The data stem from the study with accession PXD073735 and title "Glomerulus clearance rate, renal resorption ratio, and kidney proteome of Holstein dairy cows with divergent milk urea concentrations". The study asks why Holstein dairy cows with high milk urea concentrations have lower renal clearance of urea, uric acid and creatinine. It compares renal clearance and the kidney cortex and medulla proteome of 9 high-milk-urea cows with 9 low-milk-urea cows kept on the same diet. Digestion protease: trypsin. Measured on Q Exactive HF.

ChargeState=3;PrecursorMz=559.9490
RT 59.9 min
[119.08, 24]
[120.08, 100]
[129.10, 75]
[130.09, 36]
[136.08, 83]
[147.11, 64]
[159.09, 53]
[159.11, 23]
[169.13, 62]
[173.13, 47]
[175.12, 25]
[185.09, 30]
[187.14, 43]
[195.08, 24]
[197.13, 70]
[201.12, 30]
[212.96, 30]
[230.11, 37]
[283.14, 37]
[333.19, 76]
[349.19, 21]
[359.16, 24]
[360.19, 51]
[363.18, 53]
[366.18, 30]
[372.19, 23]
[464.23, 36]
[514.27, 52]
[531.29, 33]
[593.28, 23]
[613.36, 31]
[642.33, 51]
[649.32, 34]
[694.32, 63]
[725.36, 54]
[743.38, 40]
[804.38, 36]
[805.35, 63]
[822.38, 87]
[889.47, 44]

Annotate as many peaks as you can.
147.11  y1+ +K
333.19  y2+ +W
464.23  y3+ +M
593.28  y4+ +E
694.32  y5+ +T
822.38  y6+ +Q
197.13  b2+ +PV
360.19  b3+ +Y
514.27  b5+ +PG
642.33  b6+ +Q
743.38  b7+ +T
129.10  y1-H2O+
130.09  y1-NH3+
804.38  y6-H2O+
725.36  b7-H2O+
169.13  a2+
230.11  int(QT)
283.14  int(PGQ)
359.16  int(QTE)
136.08  imm. Y
159.09  imm. W

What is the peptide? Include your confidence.
- PVYPGQTLQTEMWK	99%

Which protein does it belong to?
Peroxisomal multifunctional enzyme type 2 (HSD17B4, A0AAA9TEQ9), residues 566 to 579; it is shared, with other genes numbering 1.

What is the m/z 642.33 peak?
It is b6+ at m/z 642.33: the first 6 residues (PVYPGQ), charge 1+.

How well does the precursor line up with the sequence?
We calculate m/z 559.9484, so the error is +1.2 ppm.

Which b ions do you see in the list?
b2, b3, b5, b6 and b7.